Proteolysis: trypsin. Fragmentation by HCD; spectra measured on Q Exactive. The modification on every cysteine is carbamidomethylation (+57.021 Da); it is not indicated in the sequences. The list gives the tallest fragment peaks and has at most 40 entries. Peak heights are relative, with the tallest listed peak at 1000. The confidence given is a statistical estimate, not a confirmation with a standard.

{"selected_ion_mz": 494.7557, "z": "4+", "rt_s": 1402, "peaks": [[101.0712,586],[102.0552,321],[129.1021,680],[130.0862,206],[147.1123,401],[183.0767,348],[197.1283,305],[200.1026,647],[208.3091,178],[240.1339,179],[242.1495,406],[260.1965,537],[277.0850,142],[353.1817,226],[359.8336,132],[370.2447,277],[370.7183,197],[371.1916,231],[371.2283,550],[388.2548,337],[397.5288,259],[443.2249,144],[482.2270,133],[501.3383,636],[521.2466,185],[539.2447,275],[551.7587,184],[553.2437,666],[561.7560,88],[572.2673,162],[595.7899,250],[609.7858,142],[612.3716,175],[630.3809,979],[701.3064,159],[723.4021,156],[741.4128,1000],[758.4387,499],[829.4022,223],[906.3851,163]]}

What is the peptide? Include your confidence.
AQKDEEKM[Oxidation]EIQEIQLK
Confidence: 99%

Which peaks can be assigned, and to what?
imm. Q: 101.0712
imm. E: 102.0552
y1-H2O: 129.1021
y1-NH3: 130.0862
y1: 147.1123
b2-NH3: 183.0767
b2: 200.1026
internal-IQ: 242.1495
y2: 260.1965
internal-M[Oxidation]E: 277.0850
internal-EIQ-H2O: 353.1817
y3-H2O: 370.2447
y6-H2O 2+: 370.7183
internal-EIQ: 371.1916
y3-NH3: 371.2283
y3: 388.2548
b4: 443.2249
y4: 501.3383
b9 2+: 553.2437
b5: 572.2673
b10 2+: 609.7858
y5-H2O: 612.3716
y5: 630.3809
b6: 701.3064
y6-NH3: 741.4128
y6: 758.4387
b7: 829.4022